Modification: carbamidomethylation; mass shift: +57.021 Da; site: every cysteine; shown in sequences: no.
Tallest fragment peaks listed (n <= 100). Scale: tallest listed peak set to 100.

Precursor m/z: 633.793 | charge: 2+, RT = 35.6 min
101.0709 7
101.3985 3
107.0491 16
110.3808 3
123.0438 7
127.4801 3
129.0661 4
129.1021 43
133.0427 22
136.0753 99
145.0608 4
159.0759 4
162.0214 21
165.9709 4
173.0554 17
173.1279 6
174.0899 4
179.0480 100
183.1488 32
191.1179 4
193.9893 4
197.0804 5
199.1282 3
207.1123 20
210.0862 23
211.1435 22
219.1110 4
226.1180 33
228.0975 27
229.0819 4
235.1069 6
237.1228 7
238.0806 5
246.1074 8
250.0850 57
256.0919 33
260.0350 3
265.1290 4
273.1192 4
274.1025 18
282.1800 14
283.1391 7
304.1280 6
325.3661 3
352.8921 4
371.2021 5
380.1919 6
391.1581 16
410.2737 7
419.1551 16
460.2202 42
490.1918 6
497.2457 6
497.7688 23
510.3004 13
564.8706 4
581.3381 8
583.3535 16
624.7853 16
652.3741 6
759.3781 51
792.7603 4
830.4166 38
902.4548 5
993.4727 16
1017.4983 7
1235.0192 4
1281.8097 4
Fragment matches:
| m/z | ion |
|---|---|
| 179.05 | y1 |
| 136.08 | immonium Y |
| 250.09 | y2 |
| 759.38 | y7 |
| 460.22 | y4 |
| 830.42 | y8 |
| 256.09 | b3-H2O |
| 183.15 | int PI-CO |
| 133.04 | immonium C(cam) |
| 211.14 | int PI |
| 207.11 | int YA-CO |
| 274.10 | b3 |
| 173.06 | b2 |
| 419.16 | b4-H2O |
| 624.79 | precursor-H2O(2+) |
| 993.47 | y9 |
| 282.18 | int PIA |
| 246.11 | a3 |
| 101.07 | int AG-CO |
| 410.27 | int KPIA |
| 1017.50 | b10 |
| 235.11 | int YA |
| 497.25 | y9(2+) |
| 490.19 | b5-H2O |
| 380.19 | y7(2+) |
| 371.20 | int AGNK |
| 145.06 | a2 |
| 129.07 | int AG |
| 159.08 | int GT |
Candidates, best first: {"DGTYAGNKPIAC": "confident, 99%"}
Modified residues: only the fixed ones; Chemical formula: C53H83N15O19S; Calculated monoisotopic mass: 1265.5710 Da; Share of listed intensity explained: 65%; Protein match: Protein quiver (Bm2228, A0A4E9F650); Protein positions: 66-77; Precursor neutral mass: 1265.571 Da; Stretches of unproven order: D1-G2, G6-K8, P9-I10

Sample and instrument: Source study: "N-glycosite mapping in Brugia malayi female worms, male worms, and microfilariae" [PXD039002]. Sampled organism(s): Brugia malayi. Conditions of this sample: material: whole worms; time: adult female; treatment: PNGase F deglycosylation in 18O water; extract: total tryptic peptides (no enrichment). Cleavage enzyme: trypsin. Spectra were recorded on Q Exactive using HCD fragmentation.